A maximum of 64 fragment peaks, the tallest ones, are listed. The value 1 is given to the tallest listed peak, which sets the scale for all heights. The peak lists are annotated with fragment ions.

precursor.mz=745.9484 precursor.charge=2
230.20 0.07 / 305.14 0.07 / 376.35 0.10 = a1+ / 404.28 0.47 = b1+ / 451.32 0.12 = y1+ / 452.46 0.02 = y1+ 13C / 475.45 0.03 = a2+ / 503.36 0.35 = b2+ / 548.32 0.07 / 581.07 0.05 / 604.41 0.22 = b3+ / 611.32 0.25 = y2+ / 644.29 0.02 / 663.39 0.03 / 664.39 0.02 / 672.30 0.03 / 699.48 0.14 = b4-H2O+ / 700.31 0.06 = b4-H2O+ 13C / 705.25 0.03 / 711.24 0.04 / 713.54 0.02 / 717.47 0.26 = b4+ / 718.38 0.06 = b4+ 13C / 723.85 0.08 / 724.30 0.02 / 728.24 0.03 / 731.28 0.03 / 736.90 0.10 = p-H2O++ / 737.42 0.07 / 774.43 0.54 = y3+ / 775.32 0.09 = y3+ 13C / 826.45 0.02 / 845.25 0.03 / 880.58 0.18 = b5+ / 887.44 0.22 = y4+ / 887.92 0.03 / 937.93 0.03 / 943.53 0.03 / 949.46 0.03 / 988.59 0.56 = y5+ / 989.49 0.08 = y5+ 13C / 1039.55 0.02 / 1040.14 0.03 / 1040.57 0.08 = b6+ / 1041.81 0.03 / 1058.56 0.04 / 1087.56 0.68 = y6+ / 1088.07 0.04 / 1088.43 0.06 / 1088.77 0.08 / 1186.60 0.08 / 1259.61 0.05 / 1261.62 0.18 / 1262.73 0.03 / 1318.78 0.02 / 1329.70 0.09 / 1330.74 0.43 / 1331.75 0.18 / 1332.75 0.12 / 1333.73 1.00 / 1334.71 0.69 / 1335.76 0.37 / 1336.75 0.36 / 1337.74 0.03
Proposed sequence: [TMTpro]-VVTIYC[Carbamidomethyl]K[TMTpro] (prob. 99%)
Modifications: a TMTpro tag on the N-terminus, carbamidomethylation on C6 and a TMTpro tag on K7
Error: -0.1 ppm
Intensity explained: 49%
Cleavages seen: 6 of 6
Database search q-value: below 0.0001
Protein's organism: Streptomyces formicae
Observed mass: 1489.882 Da
Order not shown by the fragments: none

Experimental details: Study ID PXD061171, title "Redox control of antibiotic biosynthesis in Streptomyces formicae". The sample was prepared from Streptomyces formicae. Protein cleavage by trypsin. The instrument in this experiment was Orbitrap Eclipse; ions were fragmented by CID. MS2 resolution: low (0.5 m/z tolerance).